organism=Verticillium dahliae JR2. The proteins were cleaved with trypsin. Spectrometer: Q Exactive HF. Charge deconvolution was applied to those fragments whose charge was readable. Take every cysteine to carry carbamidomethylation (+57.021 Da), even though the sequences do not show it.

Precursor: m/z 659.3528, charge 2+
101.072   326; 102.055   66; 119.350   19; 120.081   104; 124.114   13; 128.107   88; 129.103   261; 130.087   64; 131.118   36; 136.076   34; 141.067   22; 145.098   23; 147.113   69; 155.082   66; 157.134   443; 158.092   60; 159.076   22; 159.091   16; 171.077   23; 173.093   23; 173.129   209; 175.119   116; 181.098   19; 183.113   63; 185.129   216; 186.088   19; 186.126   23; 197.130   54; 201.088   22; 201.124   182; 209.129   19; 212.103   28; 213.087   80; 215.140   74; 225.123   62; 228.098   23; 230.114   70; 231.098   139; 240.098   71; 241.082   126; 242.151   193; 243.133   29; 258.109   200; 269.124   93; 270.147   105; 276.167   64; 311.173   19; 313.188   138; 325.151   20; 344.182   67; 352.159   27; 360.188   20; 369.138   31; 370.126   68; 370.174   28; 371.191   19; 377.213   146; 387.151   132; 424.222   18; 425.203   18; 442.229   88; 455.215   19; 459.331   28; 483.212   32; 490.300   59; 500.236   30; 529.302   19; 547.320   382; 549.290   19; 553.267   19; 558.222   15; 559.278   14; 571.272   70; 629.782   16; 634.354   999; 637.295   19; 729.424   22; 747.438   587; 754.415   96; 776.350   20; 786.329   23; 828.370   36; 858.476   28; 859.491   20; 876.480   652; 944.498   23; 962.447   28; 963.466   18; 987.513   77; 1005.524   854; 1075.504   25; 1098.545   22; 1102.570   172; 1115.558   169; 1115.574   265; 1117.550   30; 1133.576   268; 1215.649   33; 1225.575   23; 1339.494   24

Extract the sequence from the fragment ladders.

Precursor m/z = 659.3528, charge = 2+, neutral mass = 1316.691 Da.

Take water plus a proton (19.018) as the start and read the y series from the C-terminus:
y1 175.119: +156.101 = R
y2 276.167: +101.048 = T
y3 377.213: +101.046 = T
y4 490.300: +113.087 = L/I
y5 547.320: +57.020 = G
y6 634.354: +87.034 = S
y7 747.438: +113.084 = L/I
y8 876.480: +129.042 = E
y9 1005.524: +129.044 = E
y10 1133.576: +128.052 = Q
Going from the last y ion to the whole peptide (MH+): 184.12 = a gap (could be A + L/I, in either order)

In the b series, reading runs from the N-terminus and begins at a proton (1.007):
b2 185.129: +184.122 = a gap (could be A + L/I, in either order)
b3 313.188: +128.059 = Q
b4 442.229: +129.041 = E
b5 571.272: +129.043 = E

Sequence with mass gaps: [gap 184.122]QEELSGLTTR. Leu and Ile weigh the same, so both are written L.

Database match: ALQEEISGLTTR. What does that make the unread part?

AL accounts for the 184.122 gap (calc. 184.121).
Whole peptide: calculated 1316.694 Da, measured 1316.691.

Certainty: firm, 99%
Labelled peaks:
101.072 imm. Q
102.055 imm. E
157.134 a2
158.092 y1-NH3
173.129 internal IS-CO
175.119 y1
183.113 internal IS-H2O
185.129 b2
197.130 internal LT-H2O
201.124 internal IS
215.140 internal LT
225.123 internal EI-H2O
230.114 internal QE-CO
240.098 internal QE-H2O
242.151 internal LQ
243.133 internal EI
258.109 internal QE
276.167 y2
313.188 b3
360.188 y3-NH3
369.138 internal QEE-H2O
371.191 internal LQE
377.213 y3
387.151 internal QEE
424.222 b4-H2O
425.203 b4-NH3
442.229 b4
490.300 y4
500.236 internal LQEE
547.320 y5
553.267 b5-H2O
571.272 b5
634.354 y6
729.424 y7-H2O
747.438 y7
858.476 y8-H2O
876.480 y8
987.513 y9-H2O
1005.524 y9
1115.574 y10-H2O
1133.576 y10